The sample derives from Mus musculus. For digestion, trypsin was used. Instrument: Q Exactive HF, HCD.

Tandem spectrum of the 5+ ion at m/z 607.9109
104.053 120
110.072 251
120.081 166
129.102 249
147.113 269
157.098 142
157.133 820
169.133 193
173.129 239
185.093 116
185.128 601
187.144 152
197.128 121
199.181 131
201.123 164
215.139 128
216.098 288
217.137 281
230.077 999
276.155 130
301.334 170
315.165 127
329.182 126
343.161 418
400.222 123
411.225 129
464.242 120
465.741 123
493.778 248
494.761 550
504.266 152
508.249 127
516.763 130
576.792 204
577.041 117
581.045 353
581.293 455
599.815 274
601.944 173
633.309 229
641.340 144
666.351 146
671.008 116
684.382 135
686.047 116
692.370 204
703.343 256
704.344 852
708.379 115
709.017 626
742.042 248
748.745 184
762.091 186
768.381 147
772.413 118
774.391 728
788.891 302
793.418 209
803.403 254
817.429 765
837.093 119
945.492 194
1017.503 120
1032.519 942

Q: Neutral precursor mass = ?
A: 3034.518 Da, found by subtracting 1.00728 from the m/z and multiplying the difference by 5.

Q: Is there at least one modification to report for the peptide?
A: No modifications to list.

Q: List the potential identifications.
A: DNIIATSPVDSNHQQATLLSHTSSSQRK 99%

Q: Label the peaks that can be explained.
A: 110.072 [immonium H]; 129.102 [y1-18]; 147.113 [y1]; 230.077 [b2]; 315.165 [a3]; 343.161 [b3]; 465.741 [y8^2]; 692.370 [y6]; 708.379 [y13^2]; 709.017 [y19^3]; 742.042 [y20^3]; 772.413 [y14^2]; 774.391 [y21^3]; 793.418 [y7]; 803.403 [y22^3]; 1017.503 [y9]

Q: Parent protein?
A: Astrotactin-1 (Astn1, Q61137), residues 303 to 330.